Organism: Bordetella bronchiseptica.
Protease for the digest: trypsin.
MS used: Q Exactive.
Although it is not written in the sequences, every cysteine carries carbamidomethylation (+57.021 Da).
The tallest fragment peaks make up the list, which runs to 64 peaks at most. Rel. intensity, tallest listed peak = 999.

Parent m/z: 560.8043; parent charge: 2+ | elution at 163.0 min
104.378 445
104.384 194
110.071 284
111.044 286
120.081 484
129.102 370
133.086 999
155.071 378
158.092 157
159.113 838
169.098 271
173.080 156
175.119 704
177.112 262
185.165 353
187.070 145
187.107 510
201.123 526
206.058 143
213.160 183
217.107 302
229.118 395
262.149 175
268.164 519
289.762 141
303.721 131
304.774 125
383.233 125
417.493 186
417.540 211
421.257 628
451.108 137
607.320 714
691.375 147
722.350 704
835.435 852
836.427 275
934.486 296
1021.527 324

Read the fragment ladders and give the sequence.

Neutral mass 1119.594 Da (precursor m/z 560.8043, 2+).

Take water plus a proton (19.018) as the start and read the y series from the C-terminus:
y1 175.119: +156.101 = R
y3 421.257: +246.138 = a gap that may be F + V (this step gives no order)
y(n) 607.320: +186.063 = a gap that may be W, or A + D, or E + G (this step gives no order)
y(n) 722.350: +115.030 = D
y(n) 835.435: +113.085 = L/I
y(n) 934.486: +99.051 = V
y(n) 1021.527: +87.041 = S
What is left from the last y ion to MH+: 99.07 = V

Partial sequence: VSVLD<gap 186.063><gap 246.138>R. Mass does not tell L from I, so L stands for either.

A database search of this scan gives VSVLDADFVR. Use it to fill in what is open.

186.063 Da is AD, whose residues add up to 186.064.
246.138 Da is FV, whose residues add up to 246.137.
The peptide's calculated mass is 1119.592 Da.

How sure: very high, 99%
Fragment matches: {"y1": 175.119, "y3": 421.257, "y5": 607.320, "y6": 722.350, "y7": 835.435, "y8": 934.486, "y9": 1021.527, "b2": 187.107, "y1-NH3": 158.092, "b2-H2O": 169.098, "b3-H2O": 268.164, "a2": 159.113, "internal-VL-CO": 185.165, "internal-DA": 187.070, "internal-LD-CO": 201.123, "internal-VL": 213.160, "internal-LD": 229.118, "imm F": 120.081}